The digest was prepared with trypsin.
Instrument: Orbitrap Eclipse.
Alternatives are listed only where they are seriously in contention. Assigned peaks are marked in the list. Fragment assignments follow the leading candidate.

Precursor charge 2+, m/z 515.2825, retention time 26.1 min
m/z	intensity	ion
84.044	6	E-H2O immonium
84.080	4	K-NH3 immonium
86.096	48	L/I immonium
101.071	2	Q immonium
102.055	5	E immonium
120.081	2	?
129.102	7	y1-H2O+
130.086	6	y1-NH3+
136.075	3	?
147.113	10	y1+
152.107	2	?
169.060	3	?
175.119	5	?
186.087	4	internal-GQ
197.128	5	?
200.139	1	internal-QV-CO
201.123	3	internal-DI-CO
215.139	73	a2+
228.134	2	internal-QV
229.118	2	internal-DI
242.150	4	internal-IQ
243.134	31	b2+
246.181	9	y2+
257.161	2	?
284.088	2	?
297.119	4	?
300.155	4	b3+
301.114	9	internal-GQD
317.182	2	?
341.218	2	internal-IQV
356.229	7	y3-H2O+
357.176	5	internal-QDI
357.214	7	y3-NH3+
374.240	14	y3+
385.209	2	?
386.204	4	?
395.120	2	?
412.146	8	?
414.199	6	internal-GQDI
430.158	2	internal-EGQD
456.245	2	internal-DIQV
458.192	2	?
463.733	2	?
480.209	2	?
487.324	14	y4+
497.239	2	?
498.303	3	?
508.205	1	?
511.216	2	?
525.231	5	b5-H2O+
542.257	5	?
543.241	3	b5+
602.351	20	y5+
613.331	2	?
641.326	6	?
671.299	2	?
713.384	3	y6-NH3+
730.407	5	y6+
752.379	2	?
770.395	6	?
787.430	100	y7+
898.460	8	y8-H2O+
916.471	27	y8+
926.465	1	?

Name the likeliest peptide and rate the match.
* LEGQDIQVK: 99%

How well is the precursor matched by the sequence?
The calculated m/z is 515.2824, so the error is +0.2 ppm.

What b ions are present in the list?
b2, b3 and b5.

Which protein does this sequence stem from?
Large ribosomal subunit protein uL6c (KIW84_012907, A0A9D5GXB0, Pisum sativum), residues 85 to 93.